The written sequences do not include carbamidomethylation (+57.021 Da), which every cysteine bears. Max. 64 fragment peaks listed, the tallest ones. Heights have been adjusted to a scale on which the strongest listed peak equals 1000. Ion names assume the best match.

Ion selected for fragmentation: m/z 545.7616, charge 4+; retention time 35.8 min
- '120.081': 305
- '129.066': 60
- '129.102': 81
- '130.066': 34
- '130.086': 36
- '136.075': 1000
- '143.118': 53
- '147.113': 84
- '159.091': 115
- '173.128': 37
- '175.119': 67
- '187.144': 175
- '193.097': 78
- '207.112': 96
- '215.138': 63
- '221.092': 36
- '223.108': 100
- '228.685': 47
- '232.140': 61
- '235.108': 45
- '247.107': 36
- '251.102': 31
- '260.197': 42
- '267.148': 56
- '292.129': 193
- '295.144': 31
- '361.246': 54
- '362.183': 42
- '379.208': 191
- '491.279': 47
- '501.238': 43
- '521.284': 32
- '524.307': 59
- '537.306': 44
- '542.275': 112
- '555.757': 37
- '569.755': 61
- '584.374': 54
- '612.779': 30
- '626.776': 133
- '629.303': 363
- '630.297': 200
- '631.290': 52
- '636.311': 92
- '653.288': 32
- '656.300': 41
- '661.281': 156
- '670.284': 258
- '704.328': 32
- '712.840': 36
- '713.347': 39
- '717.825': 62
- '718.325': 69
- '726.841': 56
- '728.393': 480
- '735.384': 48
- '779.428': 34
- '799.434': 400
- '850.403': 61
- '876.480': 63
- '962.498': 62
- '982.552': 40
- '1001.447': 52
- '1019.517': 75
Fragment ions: 136.075 -> imm(Y); 629.303 -> y5; 120.081 -> imm(F); 379.208 -> y3; 661.281 -> b11-H2O^2; 626.776 -> b10^2; 159.091 -> imm(W); 542.275 -> y4; 223.108 -> internal SY-CO; 718.325 -> b12-NH3^2; 175.119 -> y1; 717.825 -> b12-H2O^2; 232.140 -> y2; 569.755 -> b9^2; 726.841 -> b12^2; 1001.447 -> b8; 501.238 -> b4; 362.183 -> y3-NH3; 251.102 -> internal SY
Rank 1: RSEQEWANHNSLVSYFGR
Conf.: secure, 99%
Alternatives: none found
Mods: none; Formula: C95H138N30O30; Precursor error: -1.0 ppm; Bond coverage: 10 of 17; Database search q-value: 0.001; Order not fixed by the main ion series: R1-Q4, E5-N8, S11-L12

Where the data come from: The digesting enzyme was trypsin. The mass spectrometer used was Q Exactive HF, with HCD as the fragmentation method.